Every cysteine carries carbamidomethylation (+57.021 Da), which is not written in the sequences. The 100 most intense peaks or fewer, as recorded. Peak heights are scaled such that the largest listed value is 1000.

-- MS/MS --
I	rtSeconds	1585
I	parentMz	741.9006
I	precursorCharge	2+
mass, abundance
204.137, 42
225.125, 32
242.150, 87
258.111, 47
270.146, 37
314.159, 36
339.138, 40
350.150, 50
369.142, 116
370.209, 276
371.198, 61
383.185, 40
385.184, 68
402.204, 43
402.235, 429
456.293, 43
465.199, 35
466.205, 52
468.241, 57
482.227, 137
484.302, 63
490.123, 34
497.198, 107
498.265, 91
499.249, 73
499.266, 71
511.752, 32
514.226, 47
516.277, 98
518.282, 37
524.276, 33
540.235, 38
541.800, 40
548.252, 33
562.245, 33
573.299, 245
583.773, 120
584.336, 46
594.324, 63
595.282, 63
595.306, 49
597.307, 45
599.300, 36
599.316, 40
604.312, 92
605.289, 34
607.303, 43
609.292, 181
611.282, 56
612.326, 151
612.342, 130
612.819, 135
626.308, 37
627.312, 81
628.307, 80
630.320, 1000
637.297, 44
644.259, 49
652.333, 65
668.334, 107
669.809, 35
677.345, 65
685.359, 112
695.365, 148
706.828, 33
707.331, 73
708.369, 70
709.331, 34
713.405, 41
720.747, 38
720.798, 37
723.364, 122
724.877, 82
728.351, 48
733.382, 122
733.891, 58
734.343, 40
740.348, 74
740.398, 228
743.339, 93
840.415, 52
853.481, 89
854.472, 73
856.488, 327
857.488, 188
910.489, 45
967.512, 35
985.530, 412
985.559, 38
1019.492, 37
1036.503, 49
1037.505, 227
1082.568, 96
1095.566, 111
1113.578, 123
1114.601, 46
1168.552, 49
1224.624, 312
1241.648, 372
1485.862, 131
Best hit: LQQQELIGGNPTGK
ID confidence: 0.99
Precursor mass error: +1.9 ppm; Matched intensity: 55%; Backbone bonds with an ion: 10 of 13; Species: Caulobacter vibrioides; Order taken from the database: P11-T12, G13-K14
Fragment matches:
204.137: y2
402.235: y4
516.277: y5
573.299: y6
630.320: y7
856.488: y9
985.530: y10
1113.578: y11
1241.648: y12
685.359: y13²⁺
242.150: b2
370.209: b3
498.265: b4
627.312: b5
853.481: b7
910.489: b8
967.512: b9
499.249: y5-NH3
1095.566: y11-H2O
1224.624: y12-NH3
612.326: y12-H2O²⁺
612.819: y12-NH3²⁺
225.125: b2-NH3
609.292: b5-H2O
723.364: b6-NH3
599.316: a5
733.382: parent-NH3²⁺
385.184: int. QQQ
514.226: int. QQQE
733.891: parent-NH3²⁺ iso1
857.488: y9 iso1

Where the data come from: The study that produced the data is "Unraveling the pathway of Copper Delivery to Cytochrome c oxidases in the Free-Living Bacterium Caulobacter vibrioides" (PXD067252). The sample derives from Caulobacter vibrioides NA1000. The sample: strain: NA1000; material: whole cells. Cleavage enzyme: trypsin. Spectra from timsTOF Pro.